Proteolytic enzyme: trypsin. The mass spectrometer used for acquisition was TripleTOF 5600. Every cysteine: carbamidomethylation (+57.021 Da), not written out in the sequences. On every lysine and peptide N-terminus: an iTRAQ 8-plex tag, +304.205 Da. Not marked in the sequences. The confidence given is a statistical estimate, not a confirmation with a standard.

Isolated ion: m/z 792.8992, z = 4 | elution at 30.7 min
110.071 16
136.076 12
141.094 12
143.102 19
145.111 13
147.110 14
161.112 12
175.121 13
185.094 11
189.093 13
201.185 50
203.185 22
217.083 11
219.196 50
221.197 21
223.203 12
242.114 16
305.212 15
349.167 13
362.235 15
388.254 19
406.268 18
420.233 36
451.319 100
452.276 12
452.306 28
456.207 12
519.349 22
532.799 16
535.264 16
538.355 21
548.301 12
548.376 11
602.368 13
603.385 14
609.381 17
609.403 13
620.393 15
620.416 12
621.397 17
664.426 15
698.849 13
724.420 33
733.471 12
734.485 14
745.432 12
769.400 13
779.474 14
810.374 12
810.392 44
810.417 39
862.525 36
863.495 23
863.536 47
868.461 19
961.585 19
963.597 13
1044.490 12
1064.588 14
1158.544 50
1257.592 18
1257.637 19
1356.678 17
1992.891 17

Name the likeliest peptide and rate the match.
N(deam)N(deam)AGFPHNVVFDEDEIPSGVDASK
How sure: confident

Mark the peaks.
ion	m/z
H immonium	110.071
int(PSG)	242.114
tag ion	305.212
b1	420.233
y1	451.319
int(PSGVD)	456.207
y8 2+	532.799
b2	535.264
y2	538.355
y3	609.381
y4	724.420
b5	810.392
b7	1044.490
y8	1064.588
b8	1158.544
b9	1257.637
b10	1356.678